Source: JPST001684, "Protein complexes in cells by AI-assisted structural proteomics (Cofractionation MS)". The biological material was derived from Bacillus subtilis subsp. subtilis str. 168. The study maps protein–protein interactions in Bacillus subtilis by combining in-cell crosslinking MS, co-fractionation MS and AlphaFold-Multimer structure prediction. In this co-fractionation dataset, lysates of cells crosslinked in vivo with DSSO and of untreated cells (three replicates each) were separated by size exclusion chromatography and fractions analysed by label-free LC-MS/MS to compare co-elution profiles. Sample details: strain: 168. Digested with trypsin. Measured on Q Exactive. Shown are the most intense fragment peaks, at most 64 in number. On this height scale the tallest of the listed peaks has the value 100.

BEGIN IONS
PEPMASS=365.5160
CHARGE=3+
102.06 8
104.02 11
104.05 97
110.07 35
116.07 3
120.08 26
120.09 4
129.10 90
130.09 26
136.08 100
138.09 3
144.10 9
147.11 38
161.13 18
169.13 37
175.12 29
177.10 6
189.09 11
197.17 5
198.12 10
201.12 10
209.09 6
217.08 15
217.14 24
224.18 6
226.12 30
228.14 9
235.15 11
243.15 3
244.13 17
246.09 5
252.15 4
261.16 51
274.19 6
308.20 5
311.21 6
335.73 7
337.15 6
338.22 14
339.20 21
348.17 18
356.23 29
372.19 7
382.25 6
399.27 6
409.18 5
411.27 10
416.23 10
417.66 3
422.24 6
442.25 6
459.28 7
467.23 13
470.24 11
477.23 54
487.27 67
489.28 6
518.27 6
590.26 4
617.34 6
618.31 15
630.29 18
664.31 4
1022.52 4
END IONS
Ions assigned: y1 (147.11) | y2 (261.16) | y4 (477.23) | b3 (356.23) | b4 (487.27) | b5 (618.31) | y1-H2O (129.10) | y1-NH3 (130.09) | y2-H2O (243.15) | y2-NH3 (244.13) | y3-H2O (372.19) | y5-H2O (590.26) | b2-H2O (224.18) | b3-H2O (338.22) | b3-NH3 (339.20) | b4-NH3 (470.24) | a4 (459.28) | internal-SE-CO (189.09) | internal-SE (217.08) | internal-LN (228.14) | internal-NM (246.09) | Imm-E (102.06) | Imm-M (104.05)
Interpretation: KLNMMSENK
ID confidence: near certain
Theoretical neutral mass: 1093.5260 Da
Bonds covered: 5 of 8
From protein: Uncharacterized protein YsmA (ysmA, P11469)
Species: Bacillus subtilis
Residues the ladder does not order: K1-N3, S6-E7